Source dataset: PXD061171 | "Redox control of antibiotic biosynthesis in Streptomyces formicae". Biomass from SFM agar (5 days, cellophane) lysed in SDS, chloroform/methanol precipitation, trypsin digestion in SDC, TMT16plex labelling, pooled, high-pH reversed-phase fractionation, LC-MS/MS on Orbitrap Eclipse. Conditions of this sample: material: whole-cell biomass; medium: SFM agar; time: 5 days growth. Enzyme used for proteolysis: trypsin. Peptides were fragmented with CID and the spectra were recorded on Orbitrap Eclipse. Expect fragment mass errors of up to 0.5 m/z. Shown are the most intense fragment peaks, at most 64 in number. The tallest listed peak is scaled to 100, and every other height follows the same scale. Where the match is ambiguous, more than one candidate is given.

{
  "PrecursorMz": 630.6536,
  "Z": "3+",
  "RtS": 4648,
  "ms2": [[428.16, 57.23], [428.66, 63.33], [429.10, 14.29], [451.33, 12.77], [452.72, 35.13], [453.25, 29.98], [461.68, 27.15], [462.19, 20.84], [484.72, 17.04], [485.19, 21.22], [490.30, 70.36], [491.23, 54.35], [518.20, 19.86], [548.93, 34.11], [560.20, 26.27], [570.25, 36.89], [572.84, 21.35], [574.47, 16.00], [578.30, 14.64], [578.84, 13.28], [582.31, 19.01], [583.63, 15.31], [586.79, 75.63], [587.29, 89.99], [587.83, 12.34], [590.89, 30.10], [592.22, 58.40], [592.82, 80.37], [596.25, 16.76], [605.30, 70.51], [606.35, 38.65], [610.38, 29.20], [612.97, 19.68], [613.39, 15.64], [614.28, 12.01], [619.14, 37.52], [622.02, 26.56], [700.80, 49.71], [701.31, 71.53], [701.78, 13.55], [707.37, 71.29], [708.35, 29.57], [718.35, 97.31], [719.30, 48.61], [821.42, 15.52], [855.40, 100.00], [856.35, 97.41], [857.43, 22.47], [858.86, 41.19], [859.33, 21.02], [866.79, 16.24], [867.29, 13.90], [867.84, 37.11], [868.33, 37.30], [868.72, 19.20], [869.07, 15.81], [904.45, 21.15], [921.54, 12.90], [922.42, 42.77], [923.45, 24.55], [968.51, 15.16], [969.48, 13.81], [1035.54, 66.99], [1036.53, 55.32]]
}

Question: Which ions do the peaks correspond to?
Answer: 428.66: y6++, 484.72: y7++, 490.30: y3, 518.20: b6++, 586.79: b7++, 592.22: y9++ or b2, 605.30: y4, 700.80: b9++ or y11++, 707.37: b3, 708.35: b3 isotope, 718.35: y5, 719.30: y5 isotope, 821.42: b4, 855.40: y6, 858.86: b11++, 904.45: b5-H2O, 922.42: b5, 923.45: b5 isotope, 968.51: y7, 1035.54: b6, 1036.53: b6 isotope

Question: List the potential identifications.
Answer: [TMTpro]-WTDNTLHIDWER
Probability correct: 99%

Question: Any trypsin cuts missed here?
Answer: The peptide contains none.

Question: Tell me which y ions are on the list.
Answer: y3, y4, y5, y6 and y7.

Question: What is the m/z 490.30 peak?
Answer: The signal at m/z 490.30 corresponds to y3, namely the last 3 residues (WER), charge 1+.

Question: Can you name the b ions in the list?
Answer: b3, b4, b5, b6, b7 and b11.